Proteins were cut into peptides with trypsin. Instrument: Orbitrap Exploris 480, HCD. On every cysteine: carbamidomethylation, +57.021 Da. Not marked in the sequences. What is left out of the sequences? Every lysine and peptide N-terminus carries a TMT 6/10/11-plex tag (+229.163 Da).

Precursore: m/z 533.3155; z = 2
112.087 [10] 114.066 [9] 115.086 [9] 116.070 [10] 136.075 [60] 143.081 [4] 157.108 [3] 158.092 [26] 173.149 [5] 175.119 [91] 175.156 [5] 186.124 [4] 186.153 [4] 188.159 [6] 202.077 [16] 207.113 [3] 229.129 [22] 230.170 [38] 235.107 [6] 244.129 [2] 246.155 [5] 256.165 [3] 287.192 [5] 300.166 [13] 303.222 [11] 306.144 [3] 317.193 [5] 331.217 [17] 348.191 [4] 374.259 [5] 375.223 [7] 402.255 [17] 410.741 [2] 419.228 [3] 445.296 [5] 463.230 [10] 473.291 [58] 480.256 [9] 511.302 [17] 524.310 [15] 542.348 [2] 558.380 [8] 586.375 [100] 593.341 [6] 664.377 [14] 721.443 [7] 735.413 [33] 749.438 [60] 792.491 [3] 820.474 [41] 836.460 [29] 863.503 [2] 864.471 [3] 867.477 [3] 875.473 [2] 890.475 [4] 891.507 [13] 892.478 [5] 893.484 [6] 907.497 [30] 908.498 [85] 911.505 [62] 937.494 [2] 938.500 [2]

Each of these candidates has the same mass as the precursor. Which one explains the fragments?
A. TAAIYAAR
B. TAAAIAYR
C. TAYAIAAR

A, i.e. TAAIYAAR. Ion types: b and y; matched: 14 for A, 8 for B and 10 for C.

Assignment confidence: very strong, 99%
What each peak is: {"b4": 586.375, "y1": 175.119, "b5": 749.438, "imm(Y)": 136.075, "b3": 473.291, "b6": 820.474, "tag ion": 230.170, "y7": 735.413, "y1-NH3": 158.092, "y2-NH3": 229.129, "b1": 331.217, "b2": 402.255, "parent-H2O(2+)": 524.310, "y6": 664.377, "y3-NH3": 300.166, "b7": 891.507, "a1": 303.222, "imm(R-NH3)": 112.087, "y4-NH3": 463.230, "int. AA-CO": 115.086, "y4": 480.256, "a4": 558.380, "a5": 721.443, "y5": 593.341, "int. YA": 235.107, "y3": 317.193, "y2": 246.155, "a2": 374.259, "a3": 445.296, "int. AA": 143.081, "int. AIY": 348.191, "int. AAIY": 419.228, "int. AAI": 256.165, "int. YAA": 306.144, "y1-H2O": 157.108, "int. YA-CO": 207.113}